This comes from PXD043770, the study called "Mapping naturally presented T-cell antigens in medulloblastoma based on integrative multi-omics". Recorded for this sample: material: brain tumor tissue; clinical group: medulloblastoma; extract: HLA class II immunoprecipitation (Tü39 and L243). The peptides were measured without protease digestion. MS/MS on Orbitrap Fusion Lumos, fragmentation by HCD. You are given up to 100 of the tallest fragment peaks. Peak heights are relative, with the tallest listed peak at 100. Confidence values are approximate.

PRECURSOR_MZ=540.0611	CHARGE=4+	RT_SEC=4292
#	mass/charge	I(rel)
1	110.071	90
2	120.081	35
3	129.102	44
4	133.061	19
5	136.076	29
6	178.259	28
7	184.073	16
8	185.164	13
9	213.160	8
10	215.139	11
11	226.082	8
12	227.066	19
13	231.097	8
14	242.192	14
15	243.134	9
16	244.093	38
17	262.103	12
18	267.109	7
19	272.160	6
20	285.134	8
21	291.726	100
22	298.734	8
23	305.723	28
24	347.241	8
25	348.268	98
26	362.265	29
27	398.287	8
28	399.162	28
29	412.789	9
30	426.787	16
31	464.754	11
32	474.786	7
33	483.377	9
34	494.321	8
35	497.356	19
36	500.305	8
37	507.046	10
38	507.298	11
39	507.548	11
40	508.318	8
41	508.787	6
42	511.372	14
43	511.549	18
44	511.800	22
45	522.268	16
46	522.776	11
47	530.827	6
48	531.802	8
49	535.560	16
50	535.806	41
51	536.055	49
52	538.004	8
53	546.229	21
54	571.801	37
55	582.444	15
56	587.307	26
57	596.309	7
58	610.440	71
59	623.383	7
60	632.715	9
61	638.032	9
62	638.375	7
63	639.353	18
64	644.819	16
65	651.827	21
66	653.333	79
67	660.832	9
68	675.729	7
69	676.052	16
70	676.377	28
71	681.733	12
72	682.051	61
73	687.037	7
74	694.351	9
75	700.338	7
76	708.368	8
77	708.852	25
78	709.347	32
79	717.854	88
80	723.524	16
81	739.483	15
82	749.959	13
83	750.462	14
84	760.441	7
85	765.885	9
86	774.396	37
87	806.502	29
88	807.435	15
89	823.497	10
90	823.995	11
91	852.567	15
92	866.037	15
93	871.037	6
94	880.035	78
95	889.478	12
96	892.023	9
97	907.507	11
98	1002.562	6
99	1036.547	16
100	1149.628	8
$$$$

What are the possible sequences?
LKRIVIEYVDRIIFHEN - 0.99

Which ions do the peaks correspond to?
imm. H 110.071
imm. F 120.081
y1 133.061
imm. Y 136.076
IV-CO internal 185.164
IV internal 213.160
IE-CO internal 215.139
IE internal 243.134
y2-H2O 244.093
y2 262.103
HE internal 267.109
FH internal 285.134
b5^2 305.723
b6^2 362.265
b3 398.287
y3 399.162
b7^2 426.787
y7^2 464.754
a4 483.377
KRIV internal 497.356
b12^3 500.305
b8^2 508.318
b4 511.372
y8^2 522.268
precursor-H2O^4 535.560
precursor-NH3^4 535.806
precursor-NH3^4 isotope 536.055
b13^3 538.004
y4 546.229
y9^2 571.801
a5 582.444
b5 610.440
b15^3 632.715
y15^3 639.353
y10-NH3^2 644.819
y10^2 653.333
b16^3 675.729
y16^3 682.051
y11-H2O^2 708.852
y11-NH3^2 709.347
y11^2 717.854
b6 723.524
b12^2 749.959
b12^2 isotope 750.462
y12-NH3^2 765.885
y12^2 774.396
b13^2 806.502
b7 852.567
b14-H2O^2 871.037
b14^2 880.035